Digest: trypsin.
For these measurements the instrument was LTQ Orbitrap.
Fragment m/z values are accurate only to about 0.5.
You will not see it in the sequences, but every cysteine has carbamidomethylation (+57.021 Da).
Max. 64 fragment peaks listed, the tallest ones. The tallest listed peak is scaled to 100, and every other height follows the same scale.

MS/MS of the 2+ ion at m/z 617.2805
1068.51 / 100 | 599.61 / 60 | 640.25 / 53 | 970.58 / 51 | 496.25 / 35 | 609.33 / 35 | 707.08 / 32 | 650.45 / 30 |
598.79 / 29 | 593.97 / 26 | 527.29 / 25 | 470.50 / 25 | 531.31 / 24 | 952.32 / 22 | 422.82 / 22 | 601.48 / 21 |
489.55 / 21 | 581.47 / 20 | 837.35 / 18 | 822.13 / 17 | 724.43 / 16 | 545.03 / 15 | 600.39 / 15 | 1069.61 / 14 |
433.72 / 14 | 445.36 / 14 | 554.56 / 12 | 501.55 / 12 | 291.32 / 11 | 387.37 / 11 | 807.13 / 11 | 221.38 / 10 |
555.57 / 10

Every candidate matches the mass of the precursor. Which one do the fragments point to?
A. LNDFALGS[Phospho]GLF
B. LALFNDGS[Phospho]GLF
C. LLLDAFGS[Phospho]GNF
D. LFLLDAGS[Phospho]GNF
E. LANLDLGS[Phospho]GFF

Candidate E. The number of matched b and y ions is 1 for A, 2 for B, 1 for C, 1 for D and 6 for E.

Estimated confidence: confident
Assigned peaks: {"y5": 593.97, "y6 +L": 707.08, "y7 +D": 822.13, "b5": 527.29, "b6 +L": 640.25, "b10": 1068.51, "y5-98": 496.25, "y6-98": 609.33, "y8-98": 837.35, "b10 M+1": 1069.61}